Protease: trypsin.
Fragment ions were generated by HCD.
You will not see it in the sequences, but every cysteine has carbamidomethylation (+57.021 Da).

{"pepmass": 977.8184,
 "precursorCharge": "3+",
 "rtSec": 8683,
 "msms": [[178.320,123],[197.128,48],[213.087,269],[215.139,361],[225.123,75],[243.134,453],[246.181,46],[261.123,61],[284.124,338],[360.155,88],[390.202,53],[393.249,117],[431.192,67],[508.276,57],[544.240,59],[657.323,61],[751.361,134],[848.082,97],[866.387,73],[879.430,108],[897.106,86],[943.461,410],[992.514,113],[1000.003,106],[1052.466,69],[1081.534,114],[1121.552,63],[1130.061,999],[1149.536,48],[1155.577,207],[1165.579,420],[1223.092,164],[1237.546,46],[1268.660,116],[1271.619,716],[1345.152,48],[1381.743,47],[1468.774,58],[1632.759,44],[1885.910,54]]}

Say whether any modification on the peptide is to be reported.
No modifications to list.

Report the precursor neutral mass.
The calculation (m/z − 1.00728) × 3 returns 2930.433 Da.

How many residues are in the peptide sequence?
Peptide length = 25 residues.

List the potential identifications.
ELFPDAPYIPRPGQINAWDNEDFVK
P(correct): 99%

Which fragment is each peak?
197.128: y3++
213.087: int. PD
215.139: a2
225.123: b2-H2O
243.134: b2
246.181: y2
261.123: int. PY
284.124: int. PDA
360.155: int. FPD
390.202: b3
393.249: y3
431.192: int. FPDA
508.276: y4
544.240: int. PDAPY
657.323: int. PDAPYI
751.361: y6
848.082: y22+++
866.387: y7
897.106: y23+++
943.461: y16++
1000.003: y17++
1052.466: y8
1081.534: y18++
1121.552: y19-NH3++
1130.061: y19++
1165.579: y20++
1223.092: y21++
1237.546: y10
1271.619: y22++
1345.152: y23++
1632.759: y14
1885.910: y16
Probable second peptide in the scan: LGDEASLLYLYQNLGER (2+, m/z 977.50): y7 879.430, y8 992.514, y9 1155.577, y10 1268.660, y11 1381.743, y12 1468.774